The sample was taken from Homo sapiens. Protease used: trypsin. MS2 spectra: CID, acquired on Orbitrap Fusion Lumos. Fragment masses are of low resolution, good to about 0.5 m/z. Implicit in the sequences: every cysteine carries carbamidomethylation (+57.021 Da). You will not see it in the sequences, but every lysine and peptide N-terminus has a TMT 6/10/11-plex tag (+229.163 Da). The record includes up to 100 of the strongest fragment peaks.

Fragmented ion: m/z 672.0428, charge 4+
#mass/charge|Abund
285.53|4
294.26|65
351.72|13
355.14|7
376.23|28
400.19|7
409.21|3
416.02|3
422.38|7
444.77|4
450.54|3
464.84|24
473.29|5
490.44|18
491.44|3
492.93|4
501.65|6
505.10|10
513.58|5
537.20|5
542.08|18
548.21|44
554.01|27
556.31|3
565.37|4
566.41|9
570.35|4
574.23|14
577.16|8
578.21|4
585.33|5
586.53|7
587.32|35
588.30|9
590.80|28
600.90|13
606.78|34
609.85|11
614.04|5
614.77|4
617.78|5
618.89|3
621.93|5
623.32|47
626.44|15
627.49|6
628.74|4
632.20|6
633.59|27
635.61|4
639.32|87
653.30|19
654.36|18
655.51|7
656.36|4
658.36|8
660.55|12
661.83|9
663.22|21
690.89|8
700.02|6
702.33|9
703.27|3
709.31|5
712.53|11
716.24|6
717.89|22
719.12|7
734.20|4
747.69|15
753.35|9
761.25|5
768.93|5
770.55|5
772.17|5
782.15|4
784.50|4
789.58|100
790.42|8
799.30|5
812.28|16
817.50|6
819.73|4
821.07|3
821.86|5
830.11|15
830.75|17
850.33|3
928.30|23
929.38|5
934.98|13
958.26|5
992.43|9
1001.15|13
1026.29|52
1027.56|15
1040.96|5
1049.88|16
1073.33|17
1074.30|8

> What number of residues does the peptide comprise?
Number of residues: 20.

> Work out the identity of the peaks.
294.26 = y3^2+; 1026.29 = b6; 587.32 = y3; 376.23 = y1; 928.30 = b6-H3PO4; 717.89 = y11^2+; 653.30 = y10^2+; 490.44 = y2; 830.75 = y14^2+; 1049.88 = b17^2+ or b18-H3PO4^2+; 574.23 = a3; 1001.15 = b17-H3PO4^2+; 351.72 = y4^2+; 934.98 = b15^2+; 609.85 = y9^2+; 702.33 = y4; 992.43 = b16^2+; 588.30 = y3 M+1; 753.35 = y12^2+; 566.41 = y8^2+; 817.50 = y5; 716.24 = b4; 929.38 = b6-H3PO4 M+1; 491.44 = y2 M+1; 703.27 = y4 M+1

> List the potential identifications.
NEENT(+79.97)EPGAESSENADDPNK
Reliability: almost certain, 99%